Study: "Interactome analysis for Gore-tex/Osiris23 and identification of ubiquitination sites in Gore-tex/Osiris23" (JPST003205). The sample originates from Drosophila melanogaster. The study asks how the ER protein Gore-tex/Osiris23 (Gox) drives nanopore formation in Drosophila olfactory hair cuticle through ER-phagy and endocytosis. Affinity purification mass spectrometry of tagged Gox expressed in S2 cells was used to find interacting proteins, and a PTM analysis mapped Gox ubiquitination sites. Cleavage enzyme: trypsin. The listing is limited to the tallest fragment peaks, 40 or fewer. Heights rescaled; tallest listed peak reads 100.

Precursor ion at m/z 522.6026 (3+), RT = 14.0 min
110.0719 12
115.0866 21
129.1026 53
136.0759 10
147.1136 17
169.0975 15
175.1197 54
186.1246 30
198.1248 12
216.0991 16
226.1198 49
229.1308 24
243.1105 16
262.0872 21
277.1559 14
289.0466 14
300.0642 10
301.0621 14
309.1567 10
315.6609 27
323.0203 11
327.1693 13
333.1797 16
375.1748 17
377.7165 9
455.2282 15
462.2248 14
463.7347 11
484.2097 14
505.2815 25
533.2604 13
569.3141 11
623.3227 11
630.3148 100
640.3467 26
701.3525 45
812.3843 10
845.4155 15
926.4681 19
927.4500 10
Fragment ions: y1 +K 147.1136, y3 +GE 333.1797, y4 +E 462.2248, y5 +A 533.2604, y6 +P 630.3148, y6^2 315.6609, y7 +A 701.3525, y9 +PQ 926.4681, y9^2 463.7347, b2 +GK 186.1246, b6 640.3467, y1-H2O 129.1026, y8-NH3 812.3843, b2-NH3 169.0975, b6-NH3 623.3227, int(PQ-CO) 198.1248, int(PQ) 226.1198, int(PQT-H2O) 309.1567, int(PQT) 327.1693, int(PQTQ) 455.2282, int(PAEGE) 484.2097
Possible peptides:
  GKPQTQPQAPAEGEK (prob. 0.99)
Calculated monoisotopic mass: 1564.7845 Da; Precursor mass error: +0.9 ppm; Backbone bonds with an ion: 8 of 14; Measured neutral mass: 1564.786 Da; Residues whose order the peaks leave open: G1-K2, P3-Q6, P7-Q8, G13-E14